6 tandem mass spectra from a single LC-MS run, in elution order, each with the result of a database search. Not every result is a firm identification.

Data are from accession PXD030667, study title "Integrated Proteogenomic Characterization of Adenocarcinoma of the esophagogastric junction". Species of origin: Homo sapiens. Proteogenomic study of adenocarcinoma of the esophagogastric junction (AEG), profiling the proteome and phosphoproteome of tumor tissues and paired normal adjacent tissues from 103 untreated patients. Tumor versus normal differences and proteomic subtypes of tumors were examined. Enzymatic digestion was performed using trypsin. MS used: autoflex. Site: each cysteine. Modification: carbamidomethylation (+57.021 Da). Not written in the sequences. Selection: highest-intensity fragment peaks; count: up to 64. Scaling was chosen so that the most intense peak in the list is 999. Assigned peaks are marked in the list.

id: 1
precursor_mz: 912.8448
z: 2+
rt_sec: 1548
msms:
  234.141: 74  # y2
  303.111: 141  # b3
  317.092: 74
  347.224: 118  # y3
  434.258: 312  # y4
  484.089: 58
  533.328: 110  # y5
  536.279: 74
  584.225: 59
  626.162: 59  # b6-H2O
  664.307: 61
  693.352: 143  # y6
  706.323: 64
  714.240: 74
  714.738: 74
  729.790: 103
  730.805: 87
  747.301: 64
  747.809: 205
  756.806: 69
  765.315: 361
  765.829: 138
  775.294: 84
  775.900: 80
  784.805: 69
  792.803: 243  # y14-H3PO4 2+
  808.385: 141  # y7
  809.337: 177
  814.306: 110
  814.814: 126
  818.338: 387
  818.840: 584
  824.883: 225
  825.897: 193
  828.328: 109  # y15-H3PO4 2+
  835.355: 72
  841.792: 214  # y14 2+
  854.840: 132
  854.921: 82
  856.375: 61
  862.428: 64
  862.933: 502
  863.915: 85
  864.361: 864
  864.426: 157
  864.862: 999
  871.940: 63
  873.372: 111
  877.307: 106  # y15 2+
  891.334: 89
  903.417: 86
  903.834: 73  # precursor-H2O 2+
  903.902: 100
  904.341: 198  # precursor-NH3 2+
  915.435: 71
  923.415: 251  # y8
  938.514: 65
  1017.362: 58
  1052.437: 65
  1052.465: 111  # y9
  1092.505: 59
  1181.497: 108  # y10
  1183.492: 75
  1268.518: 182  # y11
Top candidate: AACSS[Phospho]SEEDDCVSLSK (prob. 50%) or AACS[Phospho]SSEEDDCVSLSK (prob. 45%)

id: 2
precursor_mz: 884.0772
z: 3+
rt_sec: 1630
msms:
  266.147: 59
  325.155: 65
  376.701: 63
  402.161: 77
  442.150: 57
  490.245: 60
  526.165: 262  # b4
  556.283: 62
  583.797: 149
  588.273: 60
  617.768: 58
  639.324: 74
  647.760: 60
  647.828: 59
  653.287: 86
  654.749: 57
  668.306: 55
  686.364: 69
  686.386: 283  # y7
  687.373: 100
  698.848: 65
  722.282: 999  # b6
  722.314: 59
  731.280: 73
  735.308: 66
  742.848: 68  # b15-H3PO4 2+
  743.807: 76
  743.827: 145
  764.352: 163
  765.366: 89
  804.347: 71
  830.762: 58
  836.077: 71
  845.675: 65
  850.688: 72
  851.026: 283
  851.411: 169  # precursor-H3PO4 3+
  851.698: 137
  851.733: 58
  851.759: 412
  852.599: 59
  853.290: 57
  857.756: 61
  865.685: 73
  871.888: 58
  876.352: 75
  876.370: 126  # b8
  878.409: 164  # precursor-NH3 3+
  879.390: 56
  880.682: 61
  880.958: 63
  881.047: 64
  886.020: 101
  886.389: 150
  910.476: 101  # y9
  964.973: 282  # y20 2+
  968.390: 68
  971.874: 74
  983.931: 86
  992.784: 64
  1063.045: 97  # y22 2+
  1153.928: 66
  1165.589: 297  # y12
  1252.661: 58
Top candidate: RS[Phospho]SDPVPGPPADTQPSASHPGGQSLK (prob. 55%) or RSS[Phospho]DPVPGPPADTQPSASHPGGQSLK (prob. 35%)

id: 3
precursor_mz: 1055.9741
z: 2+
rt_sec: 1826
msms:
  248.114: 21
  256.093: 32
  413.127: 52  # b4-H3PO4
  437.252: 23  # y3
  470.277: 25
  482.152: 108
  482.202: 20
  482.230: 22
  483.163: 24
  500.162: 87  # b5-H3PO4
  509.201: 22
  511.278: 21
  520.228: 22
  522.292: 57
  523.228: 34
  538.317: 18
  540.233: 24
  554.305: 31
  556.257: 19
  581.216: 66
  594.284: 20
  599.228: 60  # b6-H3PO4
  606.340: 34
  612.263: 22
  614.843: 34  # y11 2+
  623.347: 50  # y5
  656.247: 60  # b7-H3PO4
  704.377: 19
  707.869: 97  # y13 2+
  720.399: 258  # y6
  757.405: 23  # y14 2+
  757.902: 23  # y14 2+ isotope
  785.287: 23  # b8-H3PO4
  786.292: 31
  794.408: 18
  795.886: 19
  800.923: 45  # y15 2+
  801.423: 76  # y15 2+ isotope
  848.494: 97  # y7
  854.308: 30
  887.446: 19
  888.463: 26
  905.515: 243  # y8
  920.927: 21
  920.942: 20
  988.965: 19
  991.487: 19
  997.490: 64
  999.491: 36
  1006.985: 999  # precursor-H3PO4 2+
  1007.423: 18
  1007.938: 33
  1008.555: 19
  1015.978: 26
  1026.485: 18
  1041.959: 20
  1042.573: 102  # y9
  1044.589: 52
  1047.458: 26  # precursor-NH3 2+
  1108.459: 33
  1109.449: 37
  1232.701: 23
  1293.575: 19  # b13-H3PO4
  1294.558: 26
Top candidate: [Acetyl]-S[Phospho]EGDSVGESVHGKPSVVYR (prob. 95%)

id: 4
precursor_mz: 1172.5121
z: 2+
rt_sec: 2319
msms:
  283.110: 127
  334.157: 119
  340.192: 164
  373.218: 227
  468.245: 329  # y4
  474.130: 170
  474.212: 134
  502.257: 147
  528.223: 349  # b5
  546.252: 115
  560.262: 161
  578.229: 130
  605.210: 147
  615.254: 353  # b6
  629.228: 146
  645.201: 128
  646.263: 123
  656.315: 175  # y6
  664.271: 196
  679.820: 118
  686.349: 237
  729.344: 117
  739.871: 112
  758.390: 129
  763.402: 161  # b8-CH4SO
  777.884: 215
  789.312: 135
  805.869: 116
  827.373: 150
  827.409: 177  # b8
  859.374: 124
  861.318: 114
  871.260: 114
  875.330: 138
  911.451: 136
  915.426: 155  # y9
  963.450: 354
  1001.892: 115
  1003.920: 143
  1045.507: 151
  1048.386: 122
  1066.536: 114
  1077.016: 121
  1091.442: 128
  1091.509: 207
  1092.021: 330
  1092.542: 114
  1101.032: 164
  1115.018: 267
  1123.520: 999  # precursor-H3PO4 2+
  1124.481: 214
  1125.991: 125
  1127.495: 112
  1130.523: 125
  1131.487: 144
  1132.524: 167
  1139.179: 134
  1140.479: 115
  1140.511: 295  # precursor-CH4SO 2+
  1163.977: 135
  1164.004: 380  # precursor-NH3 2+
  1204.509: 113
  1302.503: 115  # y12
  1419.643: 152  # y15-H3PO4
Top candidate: HGSM[Oxidation]VSLVSGAS[Phospho]GYSATSTSSFK (prob. 45%) or HGSM[Oxidation]VSLVS[Phospho]GASGYSATSTSSFK (prob. 25%) or HGSM[Oxidation]VSLVSGASGYS[Phospho]ATSTSSFK (prob. 10%)

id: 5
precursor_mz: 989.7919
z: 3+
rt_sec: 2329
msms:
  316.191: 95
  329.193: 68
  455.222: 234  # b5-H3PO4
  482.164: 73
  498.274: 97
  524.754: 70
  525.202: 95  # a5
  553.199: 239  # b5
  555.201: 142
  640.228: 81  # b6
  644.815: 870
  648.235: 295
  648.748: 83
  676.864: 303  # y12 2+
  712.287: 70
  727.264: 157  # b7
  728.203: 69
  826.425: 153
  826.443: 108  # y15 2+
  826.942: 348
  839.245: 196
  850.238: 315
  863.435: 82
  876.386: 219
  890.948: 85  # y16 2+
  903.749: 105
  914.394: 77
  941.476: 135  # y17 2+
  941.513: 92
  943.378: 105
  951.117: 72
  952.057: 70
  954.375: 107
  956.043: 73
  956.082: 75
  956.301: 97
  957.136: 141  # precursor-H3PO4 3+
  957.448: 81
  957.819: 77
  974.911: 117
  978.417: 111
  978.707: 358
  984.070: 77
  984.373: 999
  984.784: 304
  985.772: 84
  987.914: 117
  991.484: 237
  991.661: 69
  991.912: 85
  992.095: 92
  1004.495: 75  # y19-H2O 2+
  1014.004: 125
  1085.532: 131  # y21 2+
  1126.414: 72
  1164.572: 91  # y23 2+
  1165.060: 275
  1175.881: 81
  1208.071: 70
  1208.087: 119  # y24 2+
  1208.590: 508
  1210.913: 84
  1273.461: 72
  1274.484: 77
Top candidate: TNS[Phospho]GISSASGGSTEPTTPDSERPAQALLR (prob. 50%) or T[Phospho]NSGISSASGGSTEPTTPDSERPAQALLR (prob. 40%)

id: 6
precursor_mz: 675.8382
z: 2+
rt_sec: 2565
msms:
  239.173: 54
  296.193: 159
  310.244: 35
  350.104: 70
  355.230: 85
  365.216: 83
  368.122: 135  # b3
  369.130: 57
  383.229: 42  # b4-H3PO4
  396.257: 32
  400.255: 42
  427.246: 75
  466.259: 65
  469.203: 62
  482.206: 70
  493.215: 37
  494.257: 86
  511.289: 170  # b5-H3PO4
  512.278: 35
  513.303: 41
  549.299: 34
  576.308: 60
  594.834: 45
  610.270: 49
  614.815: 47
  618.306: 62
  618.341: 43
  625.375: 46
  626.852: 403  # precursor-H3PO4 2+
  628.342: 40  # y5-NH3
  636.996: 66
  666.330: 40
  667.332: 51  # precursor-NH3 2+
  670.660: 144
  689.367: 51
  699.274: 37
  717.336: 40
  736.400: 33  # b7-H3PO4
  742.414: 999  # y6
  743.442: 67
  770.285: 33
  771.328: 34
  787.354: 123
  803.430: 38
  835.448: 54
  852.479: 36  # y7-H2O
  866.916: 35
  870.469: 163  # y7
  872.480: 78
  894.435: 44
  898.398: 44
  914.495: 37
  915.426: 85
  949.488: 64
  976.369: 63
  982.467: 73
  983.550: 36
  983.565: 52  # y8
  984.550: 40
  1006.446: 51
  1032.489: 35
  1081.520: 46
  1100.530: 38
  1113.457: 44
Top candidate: S[Phospho]LSLQPQLTQR (prob. 80%) or SLS[Phospho]LQPQLTQR (prob. 10%)